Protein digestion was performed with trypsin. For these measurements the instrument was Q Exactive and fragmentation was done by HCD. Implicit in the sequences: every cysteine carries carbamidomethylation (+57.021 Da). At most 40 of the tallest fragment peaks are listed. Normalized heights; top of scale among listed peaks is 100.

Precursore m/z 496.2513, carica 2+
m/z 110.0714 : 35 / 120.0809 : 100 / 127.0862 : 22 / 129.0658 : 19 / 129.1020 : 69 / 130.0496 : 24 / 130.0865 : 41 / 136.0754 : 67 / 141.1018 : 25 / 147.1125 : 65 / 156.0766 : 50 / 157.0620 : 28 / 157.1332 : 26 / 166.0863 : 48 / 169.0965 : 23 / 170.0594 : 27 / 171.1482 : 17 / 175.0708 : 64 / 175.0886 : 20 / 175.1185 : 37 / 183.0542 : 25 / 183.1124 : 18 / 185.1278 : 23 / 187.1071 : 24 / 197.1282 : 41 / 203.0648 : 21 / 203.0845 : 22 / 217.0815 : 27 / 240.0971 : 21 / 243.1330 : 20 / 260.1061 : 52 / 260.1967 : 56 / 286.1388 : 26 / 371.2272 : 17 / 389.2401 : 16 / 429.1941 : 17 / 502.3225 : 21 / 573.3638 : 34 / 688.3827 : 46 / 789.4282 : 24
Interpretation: DSTDALELK - 99%
Modifications: none
Elemental formula: C41H70N10O18
Precursor error: +1.1 ppm
Bonds covered: 7 of 8
Observed mass: 990.488 Da
Peptide ends: one end was not made by the enzyme
Annotated peaks:
* 129.10 = y1-H2O
* 147.11 = y1
* 175.07 = a2
* 260.20 = y2
* 688.38 = y6
* 130.09 = y1-NH3
* 573.36 = y5
* 789.43 = y7
* 203.06 = b2
* 502.32 = y4
* 429.19 = DALE internal
* 371.23 = y3-H2O
* 389.24 = y3